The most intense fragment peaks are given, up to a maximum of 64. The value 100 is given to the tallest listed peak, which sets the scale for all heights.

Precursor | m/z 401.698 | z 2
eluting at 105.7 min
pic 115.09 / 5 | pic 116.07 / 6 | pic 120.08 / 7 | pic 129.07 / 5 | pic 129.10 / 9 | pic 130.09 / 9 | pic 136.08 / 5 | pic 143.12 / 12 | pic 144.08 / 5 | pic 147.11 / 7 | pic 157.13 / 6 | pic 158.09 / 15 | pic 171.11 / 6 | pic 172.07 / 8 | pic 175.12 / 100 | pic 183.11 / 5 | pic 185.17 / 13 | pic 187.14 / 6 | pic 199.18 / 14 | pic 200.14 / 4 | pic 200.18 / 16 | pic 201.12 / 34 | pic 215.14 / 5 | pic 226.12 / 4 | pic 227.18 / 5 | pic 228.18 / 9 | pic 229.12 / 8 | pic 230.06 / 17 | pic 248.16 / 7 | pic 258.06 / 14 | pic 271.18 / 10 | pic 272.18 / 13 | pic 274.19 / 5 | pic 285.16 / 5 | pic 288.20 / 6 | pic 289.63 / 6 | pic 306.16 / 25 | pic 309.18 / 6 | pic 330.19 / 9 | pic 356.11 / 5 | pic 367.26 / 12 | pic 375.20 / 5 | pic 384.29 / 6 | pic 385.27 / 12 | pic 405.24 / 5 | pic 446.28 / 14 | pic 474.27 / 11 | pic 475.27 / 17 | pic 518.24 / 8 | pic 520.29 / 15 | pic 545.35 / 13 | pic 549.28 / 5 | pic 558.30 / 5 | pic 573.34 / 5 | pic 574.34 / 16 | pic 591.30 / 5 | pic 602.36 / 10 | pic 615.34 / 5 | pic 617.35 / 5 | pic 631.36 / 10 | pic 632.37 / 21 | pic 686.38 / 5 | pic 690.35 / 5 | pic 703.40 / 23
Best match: NGIPDMR
Certainty: 90%
Next best: -
Mods: none; Elemental formula: C32H55N11O11S; Calculated monoisotopic mass: 801.3803 Da; Explained intensity: 24%; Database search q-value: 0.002; Taxon: Mycobacterium tuberculosis; Measured neutral mass: 801.381 Da; Order not shown by the fragments: N1-G2, P4-D5
Marked peaks: 175.12 = y1 +R | 306.16 = y2 +M | 518.24 = y4 +PD | 172.07 = b2 +NG | 285.16 = b3 +I | 158.09 = y1-NH3 | 144.08 = a2

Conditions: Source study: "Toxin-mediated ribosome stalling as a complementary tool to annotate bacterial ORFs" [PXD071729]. Origin (species): Mycobacterium tuberculosis H37Rv. Proteolytic enzyme: trypsin. The mass spectrometer used for acquisition was Orbitrap Eclipse.